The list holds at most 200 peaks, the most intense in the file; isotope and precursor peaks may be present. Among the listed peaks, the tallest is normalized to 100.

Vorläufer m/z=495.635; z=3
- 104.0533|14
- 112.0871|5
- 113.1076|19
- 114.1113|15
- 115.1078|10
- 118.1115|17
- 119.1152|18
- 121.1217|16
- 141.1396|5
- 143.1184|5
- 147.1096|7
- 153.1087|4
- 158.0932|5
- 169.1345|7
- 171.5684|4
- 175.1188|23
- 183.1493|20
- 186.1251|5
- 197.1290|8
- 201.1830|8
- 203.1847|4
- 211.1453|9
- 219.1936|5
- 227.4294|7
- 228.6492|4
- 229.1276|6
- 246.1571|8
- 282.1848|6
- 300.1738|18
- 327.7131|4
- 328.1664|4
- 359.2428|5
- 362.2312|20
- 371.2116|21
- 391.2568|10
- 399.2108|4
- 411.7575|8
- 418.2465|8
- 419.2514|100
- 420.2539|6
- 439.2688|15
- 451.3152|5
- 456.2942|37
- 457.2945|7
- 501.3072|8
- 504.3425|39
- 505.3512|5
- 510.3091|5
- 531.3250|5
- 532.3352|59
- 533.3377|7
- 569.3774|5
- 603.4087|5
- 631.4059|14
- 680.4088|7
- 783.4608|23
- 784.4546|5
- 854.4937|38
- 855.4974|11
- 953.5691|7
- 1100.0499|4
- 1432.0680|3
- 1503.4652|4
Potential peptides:
1. [iTRAQ8plex]-GGIVAMT[Dehydrated]LPIAR, 90%
Mods: an iTRAQ 8-plex tag on the N-terminus and dehydration on T7
Molecular formula: C60[13C]7H117N18[15N]O16S
Calculated monoisotopic mass: 1483.8852 Da
Share of listed intensity explained: 77%
Cleavages seen: 10 of 11
Source protein: 3-hydroxyacyl-CoA dehydrogenase type-2 (HSD17B10, A0A452F0G2)
Species: Capra hircus
Precursor neutral mass: 1483.883 Da
Stretches of unproven order: M6-T7
Explained peaks:
b2	419.25
b3	532.34
a3	504.34
y8	854.49
y4	456.29
y7	783.46
y1	175.12
LP-28 internal	183.15
b1	362.23
reporter ion	113.11
reporter ion	119.12
reporter ion	118.11
reporter ion	121.12
y4-17	439.27
reporter ion	114.11
b4	631.41
immonium M	104.05
y8 13C	855.50
a2	391.26
reporter ion	115.11
LP internal	211.15
T[Dehydrated]L internal	197.13
y2	246.16
y9	953.57
y4 13C	457.29
b3 13C	533.34
T[Dehydrated]L-28 internal	169.13
y2-17	229.13
b2 13C	420.25
y5	569.38
y1-17	158.09
immonium R-17	112.09
y3	359.24
MT[Dehydrated]L internal	328.17
y4^2	228.65

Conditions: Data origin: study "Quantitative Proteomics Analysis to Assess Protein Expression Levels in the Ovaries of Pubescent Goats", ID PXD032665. Organism: Capra hircus. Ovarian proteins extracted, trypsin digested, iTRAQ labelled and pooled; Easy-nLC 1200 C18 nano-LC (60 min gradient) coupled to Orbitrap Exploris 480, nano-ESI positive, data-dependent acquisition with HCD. Conditions of this sample: strain: Anhui white goat; material: ovary; itraq mix: prepubertal and pubertal ovaries. Proteins were cut into peptides with trypsin.